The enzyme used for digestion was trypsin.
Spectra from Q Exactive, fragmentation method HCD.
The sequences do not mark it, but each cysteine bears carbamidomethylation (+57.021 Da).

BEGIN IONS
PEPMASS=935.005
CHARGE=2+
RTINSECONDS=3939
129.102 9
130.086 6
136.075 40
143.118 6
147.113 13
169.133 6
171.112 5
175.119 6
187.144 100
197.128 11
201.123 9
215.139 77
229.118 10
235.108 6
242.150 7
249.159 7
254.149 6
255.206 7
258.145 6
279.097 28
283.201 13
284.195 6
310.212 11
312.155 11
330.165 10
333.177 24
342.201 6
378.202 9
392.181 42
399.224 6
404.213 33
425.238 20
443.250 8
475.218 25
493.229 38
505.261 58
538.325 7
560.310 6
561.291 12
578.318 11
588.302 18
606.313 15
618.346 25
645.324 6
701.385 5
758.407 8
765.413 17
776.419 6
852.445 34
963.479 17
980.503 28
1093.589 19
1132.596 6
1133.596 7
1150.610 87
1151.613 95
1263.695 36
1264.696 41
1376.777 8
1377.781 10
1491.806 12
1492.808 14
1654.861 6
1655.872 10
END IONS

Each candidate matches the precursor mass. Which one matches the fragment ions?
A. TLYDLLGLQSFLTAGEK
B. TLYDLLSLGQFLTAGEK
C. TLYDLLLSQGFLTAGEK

A.

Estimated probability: 99%
Fragment assignments: y1 (147.11); y3 (333.18); y4 (404.21); y5 (505.26); y6 (618.35); y7 (765.41); y8 (852.45); y9 (980.50); y10 (1093.59); y11 (1150.61); y12 (1263.70); y13 (1376.78); y14 (1491.81); y15 (1654.86); b2 (215.14); b3 (378.20); b4 (493.23); b5 (606.31); b7 (776.42); y1-H2O (129.10); y1-NH3 (130.09); y2-H2O (258.15); y9-NH3 (963.48); y11-H2O (1132.60); b2-H2O (197.13); b4-H2O (475.22); b5-H2O (588.30); b6-H2O (701.39); b7-H2O (758.41); a2 (187.14); a5 (578.32); internal LG-CO (143.12); internal LG (171.11); internal DL-CO (201.12); internal DL (229.12); internal SF (235.11); internal LQ (242.15); internal YD (279.10); internal LLG (284.20); internal DLL (342.20); internal LYD (392.18); internal DLLG (399.22); imm(Y) (136.08); y11-H2O isotope (1133.60); y11 isotope (1151.61); y12 isotope (1264.70); y13 isotope (1377.78); y14 isotope (1492.81); y15 isotope (1655.87)